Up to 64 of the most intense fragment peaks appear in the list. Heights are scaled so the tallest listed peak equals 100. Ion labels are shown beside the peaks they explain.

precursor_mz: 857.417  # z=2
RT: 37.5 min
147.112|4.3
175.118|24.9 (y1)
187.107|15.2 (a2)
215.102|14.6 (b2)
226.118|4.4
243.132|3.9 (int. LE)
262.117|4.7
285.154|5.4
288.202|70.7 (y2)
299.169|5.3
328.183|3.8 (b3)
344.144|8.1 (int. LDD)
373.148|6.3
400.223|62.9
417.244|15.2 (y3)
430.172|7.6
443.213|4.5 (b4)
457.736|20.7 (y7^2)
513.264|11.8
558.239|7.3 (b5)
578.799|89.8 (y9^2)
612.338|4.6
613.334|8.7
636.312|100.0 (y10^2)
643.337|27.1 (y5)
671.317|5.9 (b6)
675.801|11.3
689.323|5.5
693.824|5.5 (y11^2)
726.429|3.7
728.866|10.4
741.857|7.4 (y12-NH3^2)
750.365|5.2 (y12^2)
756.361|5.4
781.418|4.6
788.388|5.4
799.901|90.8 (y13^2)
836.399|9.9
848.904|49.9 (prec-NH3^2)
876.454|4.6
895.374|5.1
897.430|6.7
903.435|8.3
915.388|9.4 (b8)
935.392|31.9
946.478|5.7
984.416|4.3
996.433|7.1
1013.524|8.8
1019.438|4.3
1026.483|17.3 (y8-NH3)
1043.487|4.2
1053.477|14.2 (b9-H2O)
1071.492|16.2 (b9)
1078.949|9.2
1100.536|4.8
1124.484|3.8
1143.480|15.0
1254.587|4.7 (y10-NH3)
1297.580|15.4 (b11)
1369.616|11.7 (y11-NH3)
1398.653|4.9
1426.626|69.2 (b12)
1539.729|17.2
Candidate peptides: {"DVLDDLEDRPEEIR": "high, 99%"}
Formula: C71H116N20O29; Explained intensity: 69%; Bonds covered: 12 of 13; Order not fixed by the main ion series: P10-E11

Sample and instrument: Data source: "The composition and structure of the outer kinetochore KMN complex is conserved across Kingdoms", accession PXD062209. Organism: Arabidopsis thaliana. Affinity purification coupled to mass spectrometry in Arabidopsis cell suspension cultures was used to define the composition of the outer kinetochore KMN complex in plants. DSN1, CSM1 (N- and C-terminal GSrhino fusions) and KNL1 (N-terminal fusion) served as baits, each purified in triplicate. Interactors were filtered against a large control AP-MS dataset of non-related baits. Sample conditions: material: cell suspension culture; extract: GSrhino affinity purification, on-bead digest. Peptides were produced with trypsin as the protease. MS used: Q Exactive.